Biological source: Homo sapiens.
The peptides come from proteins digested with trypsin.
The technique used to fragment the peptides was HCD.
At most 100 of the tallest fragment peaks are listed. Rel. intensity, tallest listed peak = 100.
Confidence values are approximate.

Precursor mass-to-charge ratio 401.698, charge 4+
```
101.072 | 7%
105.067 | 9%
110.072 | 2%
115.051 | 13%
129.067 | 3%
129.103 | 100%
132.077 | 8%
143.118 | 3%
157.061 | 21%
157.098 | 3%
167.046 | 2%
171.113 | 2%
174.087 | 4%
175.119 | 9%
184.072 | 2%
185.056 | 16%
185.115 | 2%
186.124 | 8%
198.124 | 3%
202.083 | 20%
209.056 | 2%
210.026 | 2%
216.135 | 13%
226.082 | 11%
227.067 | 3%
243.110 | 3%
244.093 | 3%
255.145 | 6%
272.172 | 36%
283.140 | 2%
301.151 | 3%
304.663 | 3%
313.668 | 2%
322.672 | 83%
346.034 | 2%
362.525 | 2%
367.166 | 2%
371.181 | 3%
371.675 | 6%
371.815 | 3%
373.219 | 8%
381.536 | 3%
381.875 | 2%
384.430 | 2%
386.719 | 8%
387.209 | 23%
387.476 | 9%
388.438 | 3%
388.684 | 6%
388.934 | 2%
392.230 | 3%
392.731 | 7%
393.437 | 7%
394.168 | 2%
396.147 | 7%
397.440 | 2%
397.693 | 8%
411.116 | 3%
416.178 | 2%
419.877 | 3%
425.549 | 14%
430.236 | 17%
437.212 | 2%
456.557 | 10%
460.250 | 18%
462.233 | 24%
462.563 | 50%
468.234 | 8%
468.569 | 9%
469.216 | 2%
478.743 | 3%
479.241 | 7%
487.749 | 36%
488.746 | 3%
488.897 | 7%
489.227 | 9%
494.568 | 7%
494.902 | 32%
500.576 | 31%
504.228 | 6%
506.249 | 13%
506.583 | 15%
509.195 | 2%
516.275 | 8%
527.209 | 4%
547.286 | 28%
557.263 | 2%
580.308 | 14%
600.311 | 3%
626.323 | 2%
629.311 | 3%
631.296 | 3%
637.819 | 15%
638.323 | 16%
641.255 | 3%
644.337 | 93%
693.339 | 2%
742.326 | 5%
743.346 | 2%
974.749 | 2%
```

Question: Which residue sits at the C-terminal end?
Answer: That is arginine (R).

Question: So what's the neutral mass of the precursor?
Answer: 1602.763 Da, where the mass equals 4 times (m/z − 1.00728).

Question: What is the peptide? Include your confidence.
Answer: SNQN(deam)GKDSKPSSTPR
Certainty: 98%

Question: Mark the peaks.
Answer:
  175.119 y1
  272.172 y2
  373.219 y3
  460.250 y4
  547.286 y5
  644.337 y6
  322.672 y6++
  386.719 y7++
  430.236 y8++
  487.749 y9++
  580.308 y11++
  387.209 y11+++
  637.819 y12++
  425.549 y12+++
  468.234 y13+++
  506.249 y14+++
  202.083 b2
  255.145 y2-NH3
  626.323 y6-H2O
  313.668 y6-H2O++
  478.743 y9-H2O++
  479.241 y9-NH3++
  629.311 y12-NH3++
  693.339 y13-NH3++
  184.072 b2-H2O
  185.056 b2-NH3
  174.087 a2
  397.440 precursor-NH3++++
  186.124 int(GK)
  198.124 int(SK-H2O)
  216.135 int(SK)
  243.110 int(NQ)
  244.093 int(QN(deam))
  301.151 int(N(deam)GK)
  416.178 int(N(deam)GKD)
  101.072 imm(Q)
  468.569 y13+++ iso1
  506.583 y14+++ iso1
  638.323 y12++ iso1

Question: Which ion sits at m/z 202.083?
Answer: m/z 202.083 = b2; the first 2 residues (SN), charge 1+.

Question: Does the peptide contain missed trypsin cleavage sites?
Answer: 1, on the C-terminal side of K6.

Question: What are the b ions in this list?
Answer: b2.